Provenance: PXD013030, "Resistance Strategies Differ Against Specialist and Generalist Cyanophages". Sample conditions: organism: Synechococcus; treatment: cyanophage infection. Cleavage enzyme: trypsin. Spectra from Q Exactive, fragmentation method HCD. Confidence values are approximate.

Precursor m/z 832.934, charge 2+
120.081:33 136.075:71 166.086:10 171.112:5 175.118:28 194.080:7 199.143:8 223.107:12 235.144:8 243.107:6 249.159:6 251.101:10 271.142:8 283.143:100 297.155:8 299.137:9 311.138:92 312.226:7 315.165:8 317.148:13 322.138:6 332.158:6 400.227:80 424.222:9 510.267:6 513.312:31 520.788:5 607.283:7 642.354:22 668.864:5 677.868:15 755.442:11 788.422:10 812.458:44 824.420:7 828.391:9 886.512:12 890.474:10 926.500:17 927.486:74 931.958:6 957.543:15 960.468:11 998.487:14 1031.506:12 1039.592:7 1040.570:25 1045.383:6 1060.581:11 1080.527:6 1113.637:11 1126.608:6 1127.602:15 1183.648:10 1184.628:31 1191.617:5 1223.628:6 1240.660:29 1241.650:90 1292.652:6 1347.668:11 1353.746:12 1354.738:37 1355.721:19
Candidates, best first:
#1 FYLGGSLN[Deamidated]GLELPQR - very high
Molecular formula: C76H117N19O23; Theoretical neutral mass: 1663.8570 Da; Explained intensity: 69%; Bonds covered: 12 of 14; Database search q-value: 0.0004; Precursor neutral mass: 1663.853 Da
Fragment matches: 175.12 -> y1, 400.23 -> y3, 513.31 -> y4, 642.35 -> y5, 755.44 -> y6, 812.46 -> y7, 927.49 -> y8, 1040.57 -> y9, 520.79 -> y9++, 1127.60 -> y10, 1184.63 -> y11, 1241.65 -> y12, 1354.74 -> y13, 677.87 -> y13++, 311.14 -> b2, 424.22 -> b3, 1223.63 -> y12-H2O, 668.86 -> y13-H2O++, 607.28 -> b6-H2O, 283.14 -> a2, 824.42 -> precursor-NH3++, 171.11 -> internal LG, 315.17 -> internal LGGS, 120.08 -> imm(F), 136.08 -> imm(Y)